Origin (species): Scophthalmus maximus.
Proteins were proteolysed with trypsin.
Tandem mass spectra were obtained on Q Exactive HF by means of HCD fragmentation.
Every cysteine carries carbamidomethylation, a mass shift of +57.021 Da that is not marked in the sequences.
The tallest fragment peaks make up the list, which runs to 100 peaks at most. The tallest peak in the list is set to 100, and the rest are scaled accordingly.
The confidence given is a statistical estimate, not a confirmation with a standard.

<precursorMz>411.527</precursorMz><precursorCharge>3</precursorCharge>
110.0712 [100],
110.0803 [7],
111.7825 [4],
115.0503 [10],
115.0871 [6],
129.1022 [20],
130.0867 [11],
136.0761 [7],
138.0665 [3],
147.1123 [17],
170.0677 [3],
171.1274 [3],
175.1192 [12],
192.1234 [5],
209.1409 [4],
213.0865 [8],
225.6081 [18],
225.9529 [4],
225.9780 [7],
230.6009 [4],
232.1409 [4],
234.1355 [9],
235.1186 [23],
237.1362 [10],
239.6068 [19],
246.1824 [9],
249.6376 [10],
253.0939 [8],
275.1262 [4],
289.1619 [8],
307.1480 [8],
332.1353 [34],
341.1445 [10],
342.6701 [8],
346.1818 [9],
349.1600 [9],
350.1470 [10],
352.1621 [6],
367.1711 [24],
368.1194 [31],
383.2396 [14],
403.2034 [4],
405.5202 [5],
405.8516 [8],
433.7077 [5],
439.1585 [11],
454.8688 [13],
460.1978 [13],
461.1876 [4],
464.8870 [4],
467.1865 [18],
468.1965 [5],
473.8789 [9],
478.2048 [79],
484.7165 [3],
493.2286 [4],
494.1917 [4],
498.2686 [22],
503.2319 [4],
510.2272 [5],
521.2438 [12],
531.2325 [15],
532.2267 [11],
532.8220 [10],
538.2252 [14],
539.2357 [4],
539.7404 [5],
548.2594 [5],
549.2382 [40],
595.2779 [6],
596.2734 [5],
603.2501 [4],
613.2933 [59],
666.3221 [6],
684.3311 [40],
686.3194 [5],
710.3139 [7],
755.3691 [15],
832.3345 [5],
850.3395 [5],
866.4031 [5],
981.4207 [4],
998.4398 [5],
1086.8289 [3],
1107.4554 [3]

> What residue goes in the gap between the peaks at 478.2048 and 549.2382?
Delta = 71.0334; match: alanine (A) (residue mass 71.0371).

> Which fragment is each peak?
110.0712 Imm-H, 129.1022 y1-H2O, 130.0867 y1-NH3, 147.1123 y1, 192.1234 y3++, 209.1409 int(HV-CO), 213.0865 int(PD), 230.6009 b4-H2O++, 235.1186 b2, 237.1362 int(HV), 239.6068 b4++, 246.1824 y2, 249.6376 y4++, 253.0939 int(DH), 275.1262 b5++, 307.1480 y5++, 332.1353 b3-H2O, 341.1445 int(PDQ), 342.6701 y6++, 350.1470 b3, 352.1621 int(DHV), 368.1194 int(DDH), 383.2396 y3, 405.5202 prec-H2O+++, 405.8516 prec-NH3+++, 433.7077 y8-NH3++, 439.1585 int(ADDH), 460.1978 b4-H2O, 467.1865 int(DDHV), 478.2048 b4, 494.1917 b9++, 498.2686 y4, 521.2438 a5, 531.2325 b5-H2O, 539.7404 y10-NH3++, 548.2594 y10++, 549.2382 b5, 595.2779 y5-H2O, 596.2734 y5-NH3, 603.2501 b6-NH3, 613.2933 y5, 666.3221 y6-H2O, 684.3311 y6, 755.3691 y7, 832.3345 b8-H2O, 850.3395 b8, 866.4031 y8-NH3, 981.4207 y9-NH3, 998.4398 y9

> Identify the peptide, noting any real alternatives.
1. HPDQAADDHVK - 0.99

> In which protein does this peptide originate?
Endoplasmic reticulum lectin (os9, A0A8D2ZK92), residues 567 to 577; number of other genes with the same peptide: 2.